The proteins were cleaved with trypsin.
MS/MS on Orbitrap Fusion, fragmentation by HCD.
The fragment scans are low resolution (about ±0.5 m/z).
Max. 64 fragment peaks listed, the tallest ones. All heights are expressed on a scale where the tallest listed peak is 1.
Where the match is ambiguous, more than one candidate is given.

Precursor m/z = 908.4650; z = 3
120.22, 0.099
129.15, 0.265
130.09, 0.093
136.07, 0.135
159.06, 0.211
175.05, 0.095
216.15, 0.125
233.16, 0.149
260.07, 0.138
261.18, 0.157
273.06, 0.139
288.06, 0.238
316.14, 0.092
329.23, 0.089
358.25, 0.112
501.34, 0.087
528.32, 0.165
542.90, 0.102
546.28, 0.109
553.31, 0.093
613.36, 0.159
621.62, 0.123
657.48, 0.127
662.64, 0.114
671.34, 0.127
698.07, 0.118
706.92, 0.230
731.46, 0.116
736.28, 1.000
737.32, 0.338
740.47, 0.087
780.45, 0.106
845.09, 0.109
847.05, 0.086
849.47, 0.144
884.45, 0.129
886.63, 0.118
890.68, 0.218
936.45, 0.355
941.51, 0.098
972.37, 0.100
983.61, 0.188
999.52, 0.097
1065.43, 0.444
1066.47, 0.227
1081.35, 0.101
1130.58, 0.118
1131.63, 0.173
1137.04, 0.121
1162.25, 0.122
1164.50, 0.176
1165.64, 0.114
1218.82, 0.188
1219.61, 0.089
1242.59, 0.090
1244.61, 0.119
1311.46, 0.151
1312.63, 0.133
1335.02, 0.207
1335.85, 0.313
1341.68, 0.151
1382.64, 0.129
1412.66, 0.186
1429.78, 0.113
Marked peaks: 175.05: y1 +R; 736.28: y6; 849.47: y7 +I; 936.45: y8 +S; 1065.43: y9 +E; 1164.50: y10 +V; 1382.64: y12 +AF; 1162.25: y22^2; 1218.82: y23^2 +L; 288.06: b2 +TW; 1242.59: b12; 621.62: b12^2; 1341.68: b13 +V; 671.34: b13^2; 1412.66: b14 +A; 706.92: b14^2; 780.45: b15^2 +F; 260.07: a2; 1311.46: y11 or y24^2; 159.06: Imm-W; 737.32: y6 13C; 1066.47: y9 13C; 1165.64: y10 13C
Ranked matches:
#1 TWLGNSAGRIDAVAFVESIPFSETR - confident
PTMs: none
Chemical formula: C122H187N33O38
Calculated monoisotopic mass: 2722.3715 Da
Precursor mass error: +0.6 ppm
Share of listed intensity explained: 49%
Order not shown by the fragments: T1-W2, G4-A12, P20-T24